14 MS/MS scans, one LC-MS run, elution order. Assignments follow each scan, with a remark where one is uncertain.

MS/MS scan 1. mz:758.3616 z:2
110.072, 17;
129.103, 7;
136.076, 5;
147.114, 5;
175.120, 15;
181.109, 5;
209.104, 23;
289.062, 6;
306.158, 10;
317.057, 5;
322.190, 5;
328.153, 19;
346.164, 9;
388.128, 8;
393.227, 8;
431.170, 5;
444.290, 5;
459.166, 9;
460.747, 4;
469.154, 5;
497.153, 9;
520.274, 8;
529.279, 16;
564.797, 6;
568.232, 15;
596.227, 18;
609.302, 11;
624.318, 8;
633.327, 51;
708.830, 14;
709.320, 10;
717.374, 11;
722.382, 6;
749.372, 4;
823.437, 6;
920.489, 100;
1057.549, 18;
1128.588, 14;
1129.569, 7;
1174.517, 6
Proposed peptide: VC(triox)HAHPTLSEAFR - probable
Modified residues: trioxidation on C2
Calculated monoisotopic mass: 1514.6936 Da
Explained intensity: 81%
Bond coverage: 11 of 12
From protein: Dihydrolipoyl dehydrogenase, mitochondrial (DLD, P09622)
Assigned peaks: 920.49: y_8; 633.33: y_11(2+); 209.10: internal-HA; 1057.55: y_9; 596.23: b_5; 110.07: imm(H); 529.28: y_9(2+); 568.23: a_5; 175.12: y_1; 708.83: y_12(2+); 1128.59: y_10; 609.30: y_5; 306.16: internal-AHP; 346.16: internal-HAH; 459.17: b_4; 520.27: y_9-H2O(2+); 624.32: y_11-H2O(2+); 388.13: b_3; 393.23: y_3; 823.44: y_7; 289.06: internal-C(triox)H; 564.80: y_10(2+); 722.38: y_6; 181.11: internal-HA-CO; 431.17: a_4; 322.19: y_2; 460.75: y_8(2+)

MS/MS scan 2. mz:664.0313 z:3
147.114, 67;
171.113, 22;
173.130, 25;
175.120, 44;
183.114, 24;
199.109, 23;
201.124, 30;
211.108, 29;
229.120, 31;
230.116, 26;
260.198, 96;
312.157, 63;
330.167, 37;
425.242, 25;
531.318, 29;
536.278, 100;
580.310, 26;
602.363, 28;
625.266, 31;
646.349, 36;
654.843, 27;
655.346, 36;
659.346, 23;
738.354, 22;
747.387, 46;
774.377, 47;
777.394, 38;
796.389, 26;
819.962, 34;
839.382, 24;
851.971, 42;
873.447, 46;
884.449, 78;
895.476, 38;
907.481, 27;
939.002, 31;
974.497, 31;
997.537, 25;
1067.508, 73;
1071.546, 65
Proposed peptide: ISSPTGSK(me2)DLQM(ox)VNISLR - unlikely
Assigned peaks: 884.45: b_9-NH3; 175.12: y_1; 851.97: y_15(2+); 895.48: y_16(2+); 819.96: y_15-CH4SO(2+); 939.00: y_17(2+); 201.12: b_2; 602.36: y_5; 997.54: b_10-NH3; 173.13: a_2; 183.11: b_2-H2O

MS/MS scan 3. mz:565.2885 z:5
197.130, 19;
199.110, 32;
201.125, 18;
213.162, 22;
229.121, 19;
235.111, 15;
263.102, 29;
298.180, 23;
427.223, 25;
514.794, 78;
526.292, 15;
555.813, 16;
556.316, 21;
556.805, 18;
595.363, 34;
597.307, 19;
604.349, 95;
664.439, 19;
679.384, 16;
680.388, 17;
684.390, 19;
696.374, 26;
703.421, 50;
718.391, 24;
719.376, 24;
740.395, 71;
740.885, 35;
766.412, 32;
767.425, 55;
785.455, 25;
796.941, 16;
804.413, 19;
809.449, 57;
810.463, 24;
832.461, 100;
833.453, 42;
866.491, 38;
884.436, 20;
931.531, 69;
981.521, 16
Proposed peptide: LVRPEVDVM(ox)C(cam)TAFHDNEETFLK(me2)K - unlikely
Assigned peaks: 809.45: b_7; 595.36: b_5; 298.18: b_5(2+); 213.16: b_2; 884.44: y_14(2+); 664.44: y_5; 804.41: y_13(2+)

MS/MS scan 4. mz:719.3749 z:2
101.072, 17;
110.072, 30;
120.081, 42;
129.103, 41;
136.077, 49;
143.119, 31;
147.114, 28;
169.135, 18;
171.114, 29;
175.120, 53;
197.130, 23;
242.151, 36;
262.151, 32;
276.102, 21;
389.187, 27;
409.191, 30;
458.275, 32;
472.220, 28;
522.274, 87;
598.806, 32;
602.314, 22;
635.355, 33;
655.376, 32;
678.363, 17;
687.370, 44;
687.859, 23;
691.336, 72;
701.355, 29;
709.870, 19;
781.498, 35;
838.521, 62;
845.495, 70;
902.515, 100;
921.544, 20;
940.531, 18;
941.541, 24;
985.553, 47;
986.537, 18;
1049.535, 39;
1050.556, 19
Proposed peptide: LGAMM(diox)GPLILM(ox)SR - likely / LGAM(diox)MGPLILM(ox)SR - unlikely
Too few site-determining ions to place the modification firmly.
From protein: Solute carrier family 22 member 11 (SLC22A11, Q9NSA0)
Assigned peaks (top candidate): 902.52: y_8; 522.27: y_4; 845.50: y_7; 838.52: y_8-CH4SO; 175.12: y_1; 687.37: precursor-CH4SO(2+); 242.15: b_3; 781.50: y_7-CH4SO; 635.36: y_5; 458.28: y_4-CH4SO; 262.15: y_2; 598.81: y_10(2+); 143.12: a_2; 409.19: y_3; 171.11: b_2

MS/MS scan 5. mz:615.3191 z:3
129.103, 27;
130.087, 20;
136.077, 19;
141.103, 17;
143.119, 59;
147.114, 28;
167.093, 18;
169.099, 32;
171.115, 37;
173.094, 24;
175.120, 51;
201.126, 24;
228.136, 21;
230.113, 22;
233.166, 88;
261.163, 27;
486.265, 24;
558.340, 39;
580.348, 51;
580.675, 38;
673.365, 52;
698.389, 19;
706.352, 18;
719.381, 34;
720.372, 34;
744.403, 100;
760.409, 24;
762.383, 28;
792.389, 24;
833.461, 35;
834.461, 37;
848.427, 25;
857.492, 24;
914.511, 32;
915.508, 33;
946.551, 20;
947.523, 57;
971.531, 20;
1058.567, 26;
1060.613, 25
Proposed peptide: FLTAVNLEH(cam)PEM(ox)LEK - unlikely
Assigned peaks: 233.17: a_2; 762.38: y_6; 147.11: y_1; 129.10: y_1-H2O; 261.16: b_2; 792.39: y_13(2+); 130.09: y_1-NH3; 706.35: y_11(2+)

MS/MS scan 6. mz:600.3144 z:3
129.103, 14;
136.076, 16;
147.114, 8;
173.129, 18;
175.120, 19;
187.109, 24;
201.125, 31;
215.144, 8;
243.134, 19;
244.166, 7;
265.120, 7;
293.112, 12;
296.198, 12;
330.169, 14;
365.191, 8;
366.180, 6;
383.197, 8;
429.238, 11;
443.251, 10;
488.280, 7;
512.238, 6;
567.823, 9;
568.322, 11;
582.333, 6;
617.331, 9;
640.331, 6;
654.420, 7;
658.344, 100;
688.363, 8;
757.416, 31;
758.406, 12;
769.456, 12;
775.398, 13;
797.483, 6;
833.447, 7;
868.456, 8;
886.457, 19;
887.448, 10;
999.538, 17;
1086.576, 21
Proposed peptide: (fo)-DVAKHLGFQSAEEALR - unlikely / DVAK(fo)HLGFQSAEEALR - unlikely
Too few site-determining ions to place the modification firmly.
Assigned peaks (top candidate): 175.12: y_1; 775.40: y_7; 617.33: y_5; 688.36: y_6; 488.28: y_4

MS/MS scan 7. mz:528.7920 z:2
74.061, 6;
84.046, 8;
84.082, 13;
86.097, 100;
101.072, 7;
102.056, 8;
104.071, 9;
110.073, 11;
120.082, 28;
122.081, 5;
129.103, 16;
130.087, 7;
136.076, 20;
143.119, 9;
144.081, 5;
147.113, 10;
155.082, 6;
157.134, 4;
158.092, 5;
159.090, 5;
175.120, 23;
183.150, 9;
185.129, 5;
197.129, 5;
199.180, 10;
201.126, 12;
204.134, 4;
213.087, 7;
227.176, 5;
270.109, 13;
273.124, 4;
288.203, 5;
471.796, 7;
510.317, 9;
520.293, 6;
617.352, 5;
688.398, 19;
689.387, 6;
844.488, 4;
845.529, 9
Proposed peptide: (fo)-SPGVAELSLR - probable
Modified residues: formylation on the N-terminus
Calculated monoisotopic mass: 1055.5611 Da
Explained intensity: 44%
Bond coverage: 5 of 9
From protein: Solute carrier family 22 member 2 (SLC22A2, O15244)
Assigned peaks: 86.10: imm(L/I); 175.12: y_1; 688.40: y_6; 270.11: b_3; 84.05: imm(E-H2O); 102.06: imm(E); 213.09: b_2; 155.08: internal-PG; 158.09: y_1-NH3; 288.20: y_2; 844.49: y_8

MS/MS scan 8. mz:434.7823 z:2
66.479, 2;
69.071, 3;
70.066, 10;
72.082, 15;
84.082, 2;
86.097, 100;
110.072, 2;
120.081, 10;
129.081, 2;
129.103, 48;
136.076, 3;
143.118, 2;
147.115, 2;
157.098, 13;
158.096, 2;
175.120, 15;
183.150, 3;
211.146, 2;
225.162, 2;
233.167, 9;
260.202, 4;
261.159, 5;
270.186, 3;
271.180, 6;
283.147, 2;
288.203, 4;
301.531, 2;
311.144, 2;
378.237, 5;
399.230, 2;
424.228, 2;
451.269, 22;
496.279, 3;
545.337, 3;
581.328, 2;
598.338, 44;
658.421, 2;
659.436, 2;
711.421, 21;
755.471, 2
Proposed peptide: K(fo)LEPILK - possible / IPLGLDLK - unlikely
Assigned peaks (top candidate): 86.10: imm(L/I); 129.10: a_1; 70.07: imm(P); 260.20: y_2; 270.19: b_2; 496.28: b_4; 183.15: internal-PI-CO; 147.12: y_1; 211.15: internal-PI; 84.08: imm(K-NH3); 399.23: b_3

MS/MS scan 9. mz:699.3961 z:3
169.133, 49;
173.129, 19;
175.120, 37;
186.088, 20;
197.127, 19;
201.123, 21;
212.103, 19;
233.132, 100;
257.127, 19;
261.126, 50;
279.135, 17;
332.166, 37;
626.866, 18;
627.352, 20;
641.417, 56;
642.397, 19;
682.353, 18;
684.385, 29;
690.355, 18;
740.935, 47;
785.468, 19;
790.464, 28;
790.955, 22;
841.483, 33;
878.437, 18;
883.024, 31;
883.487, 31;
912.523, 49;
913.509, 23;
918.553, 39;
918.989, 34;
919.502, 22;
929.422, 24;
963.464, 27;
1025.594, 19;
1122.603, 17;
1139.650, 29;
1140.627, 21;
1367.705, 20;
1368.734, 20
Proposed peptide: M(ox)IAGQVLDINLAAEPK(me2)VNR - probable
Modified residues: oxidation on M1 and dimethylation on K16
Calculated monoisotopic mass: 2095.1460 Da
Explained intensity: 51%
Bond coverage: 12 of 18
From protein: Heterogeneous nuclear ribonucleoproteins C1/C2 (HNRNPC, P07910)
Assigned peaks: 233.13: a_2; 641.42: y_5; 261.13: b_2; 912.52: y_8; 740.94: y_13(2+); 175.12: y_1; 332.17: b_3; 841.48: y_7; 1139.65: y_10; 684.39: y_12(2+); 790.46: y_14(2+); 186.09: internal-GQ; 1025.59: y_9; 197.13: b_2-CH4SO; 257.13: internal-AGQ; 626.87: y_11(2+)

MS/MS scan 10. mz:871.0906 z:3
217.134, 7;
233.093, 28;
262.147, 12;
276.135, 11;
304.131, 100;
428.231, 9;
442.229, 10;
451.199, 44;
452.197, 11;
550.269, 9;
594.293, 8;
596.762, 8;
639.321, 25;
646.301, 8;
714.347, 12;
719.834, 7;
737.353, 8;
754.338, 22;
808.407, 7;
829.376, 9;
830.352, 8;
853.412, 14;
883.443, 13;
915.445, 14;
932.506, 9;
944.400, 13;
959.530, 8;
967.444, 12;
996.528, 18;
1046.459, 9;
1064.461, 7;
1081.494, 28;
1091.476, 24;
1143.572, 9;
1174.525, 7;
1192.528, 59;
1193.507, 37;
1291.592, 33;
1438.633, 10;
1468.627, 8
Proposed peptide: K(me2)FSTM(ox)PFLFC(cam)NINNVC(cam)NFASR - likely / (me2)-KFSTM(ox)PFLFC(cam)NINNVC(cam)NFASR - unlikely
Too few site-determining ions to place the modification firmly.
From protein: Collagen alpha-1(IV) chain (COL4A1, P02462)
Assigned peaks (top candidate): 1291.59: y_11-NH3; 1081.49: y_9; 639.32: b_5; 754.34: y_6; 996.53: b_8; 853.41: y_7; 883.44: b_7; 262.15: y_2; 967.44: y_8; 442.23: b_7(2+); 1143.57: b_9; 594.29: y_5; 1468.63: y_12; 646.30: y_11-NH3(2+); 1064.46: y_9-NH3

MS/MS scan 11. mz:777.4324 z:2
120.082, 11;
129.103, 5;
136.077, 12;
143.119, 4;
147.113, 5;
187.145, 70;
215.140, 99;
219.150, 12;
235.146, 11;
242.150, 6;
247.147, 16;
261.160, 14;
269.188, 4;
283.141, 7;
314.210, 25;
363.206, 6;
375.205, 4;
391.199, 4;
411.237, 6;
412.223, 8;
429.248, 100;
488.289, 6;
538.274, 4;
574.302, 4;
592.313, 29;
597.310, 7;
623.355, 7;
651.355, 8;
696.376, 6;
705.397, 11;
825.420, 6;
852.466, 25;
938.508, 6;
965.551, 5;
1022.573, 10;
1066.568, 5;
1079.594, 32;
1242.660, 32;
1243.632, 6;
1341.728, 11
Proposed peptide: VFLQQLEVFM(ox)K(fo)K - possible
Assigned peaks: 247.15: b_2; 219.15: a_2; 120.08: imm(F); 597.31: y_4; 938.51: y_7; 825.42: y_6; 488.29: b_4; 696.38: y_5; 129.10: y_1-H2O; 147.11: y_1; 1066.57: y_8

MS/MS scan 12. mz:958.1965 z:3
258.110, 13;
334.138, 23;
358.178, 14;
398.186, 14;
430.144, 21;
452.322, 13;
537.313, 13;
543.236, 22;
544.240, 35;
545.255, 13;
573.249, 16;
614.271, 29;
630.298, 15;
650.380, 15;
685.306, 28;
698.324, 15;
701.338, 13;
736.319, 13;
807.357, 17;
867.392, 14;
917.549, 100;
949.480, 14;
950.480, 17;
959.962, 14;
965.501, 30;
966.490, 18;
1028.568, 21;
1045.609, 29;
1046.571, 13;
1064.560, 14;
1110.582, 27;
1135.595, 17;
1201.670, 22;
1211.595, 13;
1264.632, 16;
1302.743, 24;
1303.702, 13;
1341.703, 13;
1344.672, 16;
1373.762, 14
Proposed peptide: KPLLPYTPGSDVAGVIEAVGDNASAFK(me2)K - unlikely
Assigned peaks: 965.50: y_9; 1135.60: y_11; 1264.63: y_12; 1064.56: y_10; 452.32: b_4; 1046.57: y_10-H2O

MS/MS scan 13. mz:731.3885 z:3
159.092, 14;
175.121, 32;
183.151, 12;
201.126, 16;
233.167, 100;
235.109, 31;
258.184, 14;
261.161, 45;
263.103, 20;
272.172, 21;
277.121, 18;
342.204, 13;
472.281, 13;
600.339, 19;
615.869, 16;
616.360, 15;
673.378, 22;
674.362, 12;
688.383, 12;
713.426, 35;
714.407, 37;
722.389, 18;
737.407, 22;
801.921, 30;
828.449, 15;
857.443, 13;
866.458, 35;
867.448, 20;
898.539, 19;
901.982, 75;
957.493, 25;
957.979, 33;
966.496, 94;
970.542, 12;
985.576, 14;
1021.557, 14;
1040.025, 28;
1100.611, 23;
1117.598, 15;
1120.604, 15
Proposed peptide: LFEAEEQDLFK(me)DIQSLPR - likely
Assigned peaks: 233.17: a_2; 966.50: y_16(2+); 901.98: y_15(2+); 261.16: b_2; 713.43: y_6; 866.46: y_14(2+); 957.98: y_16-NH3(2+); 175.12: y_1; 801.92: y_13(2+); 1040.03: y_17(2+); 957.49: y_16-H2O(2+); 1100.61: y_9-NH3; 737.41: y_12(2+); 673.38: y_11(2+); 272.17: y_2; 600.34: y_5; 277.12: internal-FE; 615.87: y_10(2+); 201.13: internal-SL; 828.45: y_7; 472.28: y_4; 857.44: y_14-H2O(2+)

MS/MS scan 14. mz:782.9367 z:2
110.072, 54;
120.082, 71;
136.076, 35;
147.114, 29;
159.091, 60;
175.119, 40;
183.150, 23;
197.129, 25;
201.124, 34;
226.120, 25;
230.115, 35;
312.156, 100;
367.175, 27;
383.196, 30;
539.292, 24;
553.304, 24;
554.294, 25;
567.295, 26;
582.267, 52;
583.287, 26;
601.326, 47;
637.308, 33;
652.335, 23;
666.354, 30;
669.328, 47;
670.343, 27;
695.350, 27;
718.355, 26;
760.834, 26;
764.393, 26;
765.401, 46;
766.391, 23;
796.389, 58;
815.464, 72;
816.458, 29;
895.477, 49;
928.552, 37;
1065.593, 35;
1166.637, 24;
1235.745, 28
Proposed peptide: (fo)-IAWTHITIPESLR - likely
Assigned peaks: 815.46: y_7; 159.09: imm(W); 110.07: imm(H); 601.33: y_5; 175.12: y_1; 928.55: y_8; 1065.59: y_9; 637.31: b_5; 1166.64: y_10

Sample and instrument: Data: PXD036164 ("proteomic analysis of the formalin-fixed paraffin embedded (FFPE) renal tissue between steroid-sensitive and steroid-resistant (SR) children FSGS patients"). Sample organism: Homo sapiens. FFPE sections deparaffinized (xylene, ethanol series), lysed/reduced/alkylated at 99°C, trypsin digested, C18 desalted; EASY-nLC 1200 C18 75 min gradient on Q Exactive HF-X, DDA, HCD. The sample: material: kidney biopsy, formalin-fixed paraffin-embedded; clinical group: focal segmental glomerulosclerosis (children). Protease: trypsin. Fragmentation | HCD.